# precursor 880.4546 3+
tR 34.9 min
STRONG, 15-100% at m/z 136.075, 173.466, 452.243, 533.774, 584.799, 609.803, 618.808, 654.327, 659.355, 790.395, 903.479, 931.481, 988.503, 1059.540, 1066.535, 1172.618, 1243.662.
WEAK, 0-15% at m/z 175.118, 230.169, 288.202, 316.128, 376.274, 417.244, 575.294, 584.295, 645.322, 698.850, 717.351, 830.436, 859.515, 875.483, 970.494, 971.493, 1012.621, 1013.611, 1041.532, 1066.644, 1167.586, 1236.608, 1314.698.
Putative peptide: (tmt)-VTDNMIYTSAAALAGTLNADEIR [99%]
Chemical formula: C110[13C]4H188N29[15N]O39S; Calculated mass: 2638.3475 Da; Mass error: -2.1 ppm; Share of listed intensity explained: 64%; Bond coverage: 16 of 22; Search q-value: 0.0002; Protein: Malic enzyme-like protein (CTHT_0062150, G0SE23); Species: Chaetomium thermophilum; Observed mass: 2638.342 Da; Stretches of unproven order: V1-N4, S9-A10, N18-D20
Peaks accounted for: y(1) (175.118), y(2) (288.202), y(3) (417.244), y(6) (717.351), y(7) (830.436), y(8) (931.481), y(9) (988.503), y(10) (1059.540), y(11) (1172.618), y(12) (1243.662), y(13) (1314.698), b(4) (659.355), b(5) (790.395), b(6) (903.479), b(7) (1066.535), b(8) (1167.586), y(9)-H2O (970.494), y(10)-H2O (1041.532), b(9)-H2O (1236.608), a(6) (875.483), imm. Y (136.075), cleaved tag (230.169), y(9)-H2O isotope (971.493)

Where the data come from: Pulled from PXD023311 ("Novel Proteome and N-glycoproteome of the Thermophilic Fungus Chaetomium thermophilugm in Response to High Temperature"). The sample material stems from Thermochaetoides thermophila. Sample conditions: strain: CGMCC 3.17990; material: mycelium; medium: CCM medium; time: 3 days growth; temperature: 30, 50 and 55 °C mixed in one TMT set; fraction: 9. The proteins underwent trypsin digestion. The instrument was Q Exactive Plus, and the fragmentation method was HCD.